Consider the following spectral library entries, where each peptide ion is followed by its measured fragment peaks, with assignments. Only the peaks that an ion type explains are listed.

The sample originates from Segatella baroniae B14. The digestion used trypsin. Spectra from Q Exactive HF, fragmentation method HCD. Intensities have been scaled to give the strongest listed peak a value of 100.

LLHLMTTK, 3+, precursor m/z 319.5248
(74.061,7) (y(1)++) | (84.081,17) (imm(K-NH3)) | (86.097,100) (imm(L/I)) |
(104.053,5) (imm(M)) | (110.072,20) (imm(H)) | (129.103,17) (y(1)-H2O) |
(130.087,12) (y(1)-NH3) | (147.113,17) (y(1)) | (199.180,2) (a(2)) |
(217.137,2) (internal-LM-CO) | (223.156,13) (internal-LH-CO) | (230.150,4) (y(2)-H2O) |
(245.132,2) (internal-LM) | (248.161,10) (y(2)) | (251.150,36) (internal-LH) |
(331.198,2) (y(3)-H2O) | (346.224,2) (b(3)-H2O) | (349.208,12) (y(3)) |
(356.694,4) (y(6)-H2O++) | (364.234,17) (b(3)) | (365.700,44) (y(6)++) |
(413.237,2) (y(7)-H2O++) | (422.242,12) (y(7)++) | (462.238,2) (y(4)-H2O) |
(477.320,2) (b(4)) | (480.249,8) (y(4)) | (575.323,3) (y(5)-H2O) |
(593.333,21) (y(5)) | (730.392,3) (y(6))
Posterior probability: 99%

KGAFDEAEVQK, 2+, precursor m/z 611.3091
(101.071,19) (imm(Q)) | (101.108,8) (a(1)) | (102.056,8) (imm(E)) |
(120.081,16) (imm(F)) | (129.102,100) (y(1)-H2O) | (130.087,27) (y(1)-NH3) |
(147.113,46) (y(1)) | (186.123,8) (b(2)) | (228.134,8) (internal-VQ) |
(239.150,11) (b(3)-H2O) | (240.134,18) (b(3)-NH3) | (257.161,29) (b(3)) |
(258.144,37) (y(2)-NH3) | (275.171,22) (y(2)) | (374.240,22) (y(3)) |
(404.228,10) (b(4)) | (519.258,13) (b(5)) | (574.322,12) (y(5)) |
(602.797,31) (precursor-NH3++) | (648.298,10) (b(6)) | (703.365,13) (y(6)) |
(719.337,18) (b(7)) | (818.389,17) (y(7)) | (848.378,62) (b(8)) |
(919.453,12) (a(9)) | (947.447,49) (b(9)) | (965.462,16) (y(8)) |
(1036.492,10) (y(9)) | (1075.501,16) (b(10)) | (1093.518,43) (y(10))
Posterior probability: 99%

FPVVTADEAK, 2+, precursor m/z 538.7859
(84.045,7) (imm(E-H2O)) | (84.081,20) (imm(K-NH3)) | (102.056,6) (imm(E)) |
(120.081,78) (imm(F)) | (129.103,28) (y(1)-H2O) | (130.087,16) (y(1)-NH3) |
(147.113,29) (y(1)) | (169.134,81) (internal-PV-CO) | (197.129,65) (internal-PV) |
(200.139,7) (y(2)-H2O) | (201.124,7) (y(2)-NH3) | (217.134,51) (a(2)) |
(218.151,30) (y(2)) | (245.129,51) (b(2)) | (296.197,18) (internal-PVV) |
(316.114,6) (internal-ADE) | (329.183,11) (y(3)-H2O) | (344.197,19) (b(3)) |
(347.193,14) (y(3)) | (443.265,6) (b(4)) | (462.220,11) (y(4)) |
(465.251,60) (y(9)++) | (533.258,17) (y(5)) | (634.305,64) (y(6)) |
(733.374,100) (y(7)) | (832.443,58) (y(8)) | (929.496,13) (y(9))
Posterior probability: 99%

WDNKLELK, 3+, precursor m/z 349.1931
(84.081,55) (imm(K-NH3)) | (86.097,100) (imm(L/I)) | (88.040,9) (imm(D)) |
(129.102,68) (y(1)-H2O) | (130.086,33) (y(1)-NH3) | (147.113,62) (y(1)) |
(159.092,51) (imm(W)) | (215.139,6) (internal-LE-CO) | (242.186,5) (y(2)-H2O) |
(243.133,9) (internal-LE) | (260.197,30) (y(2)) | (343.518,8) (precursor-NH3+++) |
(364.221,5) (y(6)-NH3++) | (371.229,21) (y(3)-H2O) | (372.734,11) (y(6)++) |
(389.239,10) (y(3)) | (421.735,7) (y(7)-NH3++) | (430.248,10) (y(7)++) |
(471.257,5) (internal-DNKL) | (502.322,17) (y(4)) | (630.418,7) (y(5))
Posterior probability: 99%

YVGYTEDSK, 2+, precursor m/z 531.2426
(84.081,9) (imm(K-NH3)) | (129.102,13) (y(1)-H2O) | (130.086,4) (y(1)-NH3) |
(136.076,100) (imm(Y)) | (147.113,7) (y(1)) | (234.145,20) (y(2)) |
(235.144,84) (a(2)) | (263.139,11) (b(2)) | (304.130,3) (internal-GYT-H2O) |
(320.161,4) (b(3)) | (322.139,3) (internal-GYT) | (346.124,6) (internal-TED) |
(349.172,12) (y(3)) | (460.202,3) (y(4)-H2O) | (478.216,6) (y(4)) |
(579.261,13) (y(5)) | (742.323,5) (y(6)) | (781.334,5) (y(7)-H2O) |
(799.347,58) (y(7)) | (898.416,7) (y(8))
Posterior probability: 99%

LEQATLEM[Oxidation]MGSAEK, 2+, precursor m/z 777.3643
(129.103,15) (y(1)-H2O) | (147.113,20) (y(1)) | (172.108,16) (internal-QA-CO) |
(200.103,28) (internal-QA) | (215.139,87) (a(2)) | (240.098,26) (internal-EQ-H2O) |
(243.134,75) (b(2)) | (258.109,17) (internal-EQ) | (347.193,20) (y(3)) |
(371.193,69) (b(3)) | (434.226,23) (y(4)) | (442.231,21) (b(4)) |
(491.248,53) (y(5)) | (525.268,23) (b(5)-H2O) | (622.288,47) (y(6)) |
(647.296,59) (y(12)-H2O++) | (705.325,33) (y(7)-CH4SO) | (769.323,58) (y(7)) |
(834.368,51) (y(8)-CH4SO) | (880.355,19) (y(8)-H2O) | (898.367,98) (y(8)) |
(947.451,45) (y(9)-CH4SO) | (1011.450,77) (y(9)) | (1048.500,63) (y(10)-CH4SO) |
(1112.499,100) (y(10)) | (1119.537,50) (y(11)-CH4SO) | (1183.537,73) (y(11)) |
(1294.574,22) (y(12)-NH3) | (1311.595,21) (y(12))
Posterior probability: 95%